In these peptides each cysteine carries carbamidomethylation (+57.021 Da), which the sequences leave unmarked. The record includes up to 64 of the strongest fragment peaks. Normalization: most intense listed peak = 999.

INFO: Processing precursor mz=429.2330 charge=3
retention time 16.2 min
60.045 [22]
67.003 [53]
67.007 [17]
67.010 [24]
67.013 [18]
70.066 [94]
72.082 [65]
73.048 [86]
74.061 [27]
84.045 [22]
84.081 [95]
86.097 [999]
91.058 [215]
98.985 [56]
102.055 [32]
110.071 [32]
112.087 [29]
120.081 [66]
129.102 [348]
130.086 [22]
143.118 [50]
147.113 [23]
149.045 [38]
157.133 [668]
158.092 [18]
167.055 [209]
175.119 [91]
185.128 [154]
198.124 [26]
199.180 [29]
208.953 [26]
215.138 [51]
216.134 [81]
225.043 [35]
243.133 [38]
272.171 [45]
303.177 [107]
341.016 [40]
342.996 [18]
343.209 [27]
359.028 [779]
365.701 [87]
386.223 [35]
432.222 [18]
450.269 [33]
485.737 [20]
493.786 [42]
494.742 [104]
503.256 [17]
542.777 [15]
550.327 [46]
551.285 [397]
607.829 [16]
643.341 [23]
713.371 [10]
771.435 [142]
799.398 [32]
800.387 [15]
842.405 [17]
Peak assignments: 84.045 -> Imm-E-18 | 86.097 -> Imm-L/I | 102.055 -> Imm-E | 112.087 -> Imm-R-17 | 157.133 -> a2 | 158.092 -> y1-17 | 175.119 -> y1 | 185.128 -> b2 | 215.138 -> internal LE-28 | 243.133 -> internal LE | 303.177 -> y2 | 365.701 -> y6^2 | 432.222 -> y3 | 485.737 -> y8-18^2 | 494.742 -> y8^2 | 503.256 -> y4 | 542.777 -> y9-17^2 | 551.285 -> y9^2 | 607.829 -> y10^2 | 713.371 -> y6-17 | 842.405 -> y7-17
Ranking:
- AILEEARAEQR (99%)
PTMs: none
Elemental formula: C53H92N18O19
Calculated mass: 1284.6786 Da
Precursor error: -1.1 ppm
Bond coverage: 8 of 10
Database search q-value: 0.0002
Protein: 30S ribosomal protein S1 (CCNA_03702, A0A0H3CCW5)
Species: Caulobacter vibrioides
Precursor neutral mass: 1284.677 Da
Order taken from the database: A6-R7

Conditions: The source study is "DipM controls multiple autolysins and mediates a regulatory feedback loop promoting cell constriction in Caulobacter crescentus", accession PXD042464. Sample organism: Caulobacter vibrioides. Proteolytic enzyme: trypsin. Mass spectrometer: Q Exactive Plus. Fragmentation method: HCD.